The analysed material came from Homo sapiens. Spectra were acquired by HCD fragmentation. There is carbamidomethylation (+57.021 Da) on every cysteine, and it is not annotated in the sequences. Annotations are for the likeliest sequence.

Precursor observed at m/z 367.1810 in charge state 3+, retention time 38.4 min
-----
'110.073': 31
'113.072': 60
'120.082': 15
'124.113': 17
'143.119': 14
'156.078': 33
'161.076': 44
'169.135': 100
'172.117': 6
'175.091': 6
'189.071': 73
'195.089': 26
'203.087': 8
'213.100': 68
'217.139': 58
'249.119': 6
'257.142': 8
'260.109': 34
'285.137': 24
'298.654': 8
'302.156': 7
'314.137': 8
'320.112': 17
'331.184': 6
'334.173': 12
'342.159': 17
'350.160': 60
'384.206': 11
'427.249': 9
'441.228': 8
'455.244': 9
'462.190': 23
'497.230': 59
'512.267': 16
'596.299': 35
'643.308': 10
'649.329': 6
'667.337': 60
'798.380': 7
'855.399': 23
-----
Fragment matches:
- 156.078: y1 +H
- 213.100: y2 +G
- 350.160: y3 +H
- 497.230: y4 +F
- 249.119: y4(2+)
- 596.299: y5 +V
- 298.654: y5(2+)
- 667.337: y6 +A
- 334.173: y6(2+)
- 798.380: y7 +M
- 855.399: y8 +G
- 302.156: b3 +IMG
- 195.089: y2-18
- 217.139: a2
- 161.076: MG-28 internal
- 175.091: MA-28 internal
- 189.071: MG internal
- 203.087: MA internal
- 257.142: FH-28 internal
- 260.109: GMA internal
- 285.137: FH internal
- 320.112: MGM internal
- 342.159: FHG internal
- 384.206: VFH internal
- 441.228: VFHG internal
- 455.244: AVFH internal
- 110.073: imm. H
- 120.082: imm. F
Best hit: IMGMAVFHGH (prob. 99%)
Modifications: none; Explained intensity: 74%; Protein's organism: Homo sapiens; Neutral mass: 1098.521 Da